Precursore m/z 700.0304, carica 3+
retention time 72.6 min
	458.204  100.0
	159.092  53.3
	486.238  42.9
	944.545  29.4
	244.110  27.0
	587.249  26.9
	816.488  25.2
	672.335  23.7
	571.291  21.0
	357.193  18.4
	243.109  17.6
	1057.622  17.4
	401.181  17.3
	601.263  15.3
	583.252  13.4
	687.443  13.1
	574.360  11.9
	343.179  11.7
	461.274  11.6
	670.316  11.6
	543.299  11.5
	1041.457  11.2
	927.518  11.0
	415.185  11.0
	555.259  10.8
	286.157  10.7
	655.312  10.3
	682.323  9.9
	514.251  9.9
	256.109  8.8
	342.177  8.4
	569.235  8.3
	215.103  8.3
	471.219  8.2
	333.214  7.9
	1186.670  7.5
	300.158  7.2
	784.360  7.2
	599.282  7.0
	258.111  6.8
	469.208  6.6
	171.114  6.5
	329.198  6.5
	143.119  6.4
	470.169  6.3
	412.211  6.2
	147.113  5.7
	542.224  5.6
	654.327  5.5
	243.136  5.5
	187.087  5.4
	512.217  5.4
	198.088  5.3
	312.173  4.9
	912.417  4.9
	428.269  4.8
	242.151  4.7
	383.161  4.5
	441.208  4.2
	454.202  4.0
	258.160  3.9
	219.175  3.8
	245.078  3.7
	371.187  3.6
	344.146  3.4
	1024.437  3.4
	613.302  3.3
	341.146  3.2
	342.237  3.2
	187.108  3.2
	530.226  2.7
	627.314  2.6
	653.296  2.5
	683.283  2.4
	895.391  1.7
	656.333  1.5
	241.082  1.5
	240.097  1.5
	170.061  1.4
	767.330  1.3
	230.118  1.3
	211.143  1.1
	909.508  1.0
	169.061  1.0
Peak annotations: 147.113 y1, 333.214 y3, 461.274 y4, 574.360 y5, 687.443 y6, 816.488 y7, 944.545 y8, 1057.622 y9, 1186.670 y10, 243.109 b2, 342.177 b3, 471.219 b4, 599.282 b5, 670.316 b6, 784.360 b7, 912.417 b8, 1041.457 b9, 927.518 y8-NH3, 454.202 b4-NH3, 653.296 b6-NH3, 767.330 b7-NH3, 895.391 b8-NH3, 1024.437 b9-NH3
Candidates: {"(+57.02)-GQVEQANQELQELIQSVK": "70%", "another sequence or form": "30%"}

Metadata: Organism: Homo sapiens. Recorded for this sample: material: laser-microdissected glomeruli (FFPE kidney biopsy); clinical group: dense deposit disease. For digestion, trypsin was used.